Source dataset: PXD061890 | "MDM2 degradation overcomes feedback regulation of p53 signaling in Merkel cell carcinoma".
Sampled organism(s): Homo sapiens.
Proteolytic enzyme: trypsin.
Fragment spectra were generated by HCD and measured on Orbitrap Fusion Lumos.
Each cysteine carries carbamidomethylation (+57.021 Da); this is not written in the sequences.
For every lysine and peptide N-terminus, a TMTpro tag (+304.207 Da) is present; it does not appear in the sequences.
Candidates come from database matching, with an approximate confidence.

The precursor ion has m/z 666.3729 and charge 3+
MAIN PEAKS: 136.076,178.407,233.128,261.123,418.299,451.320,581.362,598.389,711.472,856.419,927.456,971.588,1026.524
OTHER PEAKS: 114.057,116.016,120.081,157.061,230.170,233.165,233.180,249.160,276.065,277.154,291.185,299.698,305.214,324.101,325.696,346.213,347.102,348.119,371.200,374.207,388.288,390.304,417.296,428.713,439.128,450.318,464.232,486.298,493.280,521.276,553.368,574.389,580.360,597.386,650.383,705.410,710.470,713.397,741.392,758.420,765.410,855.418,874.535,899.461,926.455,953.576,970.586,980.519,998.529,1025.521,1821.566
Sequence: IYCDAVPYLFK
Reliability: 0.99
Other contenders: none
PTMs: only the fixed ones; Chemical formula: C83[13C]14H147N15[15N]4O23S; Theoretical neutral mass: 1996.0989 Da; Precursor error: -1.0 ppm; Matched intensity: 89%; Protein match: Lethal(3)malignant brain tumor-like protein 2 (L3MBTL2, Q969R5); Taxon: Homo sapiens; Neutral mass: 1996.097 Da; Order not fixed by the main ion series: none
Peak annotations:
927.456,b5
598.389,y2
856.419,b4
233.128,internal PY-28
418.299,b1
711.472,y3
971.588,y5
451.320,y1
1026.524,b6
261.123,internal PY
581.362,b2
136.076,immonium Y
874.535,y4
374.207,internal PYL
998.529,a6
899.461,a5
439.128,internal YCD
276.065,internal CD
486.298,y5^2+
305.214,tag ion
390.304,a1
741.392,b3
249.160,internal YL-28
347.102,internal CDA
120.081,immonium F
299.698,y2^2+
291.185,y2-17^2+
713.397,a3
521.276,internal PYLF
553.368,a2
277.154,internal YL
324.101,internal YC